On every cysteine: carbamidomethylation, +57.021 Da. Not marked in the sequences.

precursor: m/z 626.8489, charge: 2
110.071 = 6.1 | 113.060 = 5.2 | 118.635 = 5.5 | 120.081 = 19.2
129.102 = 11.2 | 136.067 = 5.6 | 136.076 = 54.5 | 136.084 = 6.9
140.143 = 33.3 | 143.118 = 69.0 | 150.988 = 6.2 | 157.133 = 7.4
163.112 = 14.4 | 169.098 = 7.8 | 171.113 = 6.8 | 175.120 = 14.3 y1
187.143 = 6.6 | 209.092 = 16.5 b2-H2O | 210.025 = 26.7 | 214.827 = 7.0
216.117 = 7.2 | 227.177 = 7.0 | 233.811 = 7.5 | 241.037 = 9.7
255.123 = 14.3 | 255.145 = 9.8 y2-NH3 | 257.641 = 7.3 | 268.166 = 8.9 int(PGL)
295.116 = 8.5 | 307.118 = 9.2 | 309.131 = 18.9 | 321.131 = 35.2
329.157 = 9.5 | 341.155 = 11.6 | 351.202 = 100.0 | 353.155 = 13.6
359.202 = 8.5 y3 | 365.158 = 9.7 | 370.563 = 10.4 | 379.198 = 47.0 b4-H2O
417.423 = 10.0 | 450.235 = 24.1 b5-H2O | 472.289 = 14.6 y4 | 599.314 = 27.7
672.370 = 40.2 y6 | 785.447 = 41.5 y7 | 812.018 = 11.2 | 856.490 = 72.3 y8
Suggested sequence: EPGLAIAEISPR (high, 99%)
Molecular formula: C55H93N15O18; Mass error: +0.8 ppm; Matched intensity: 32%; Bonds covered: 6 of 11; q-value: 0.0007

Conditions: Species: Synechococcus elongatus PCC 7942 = FACHB-805. Proteins were subjected to digestion with trypsin. The data come from Q Exactive. Processing: isotope clusters collapsed and converted to charge 1; other peaks left as measured.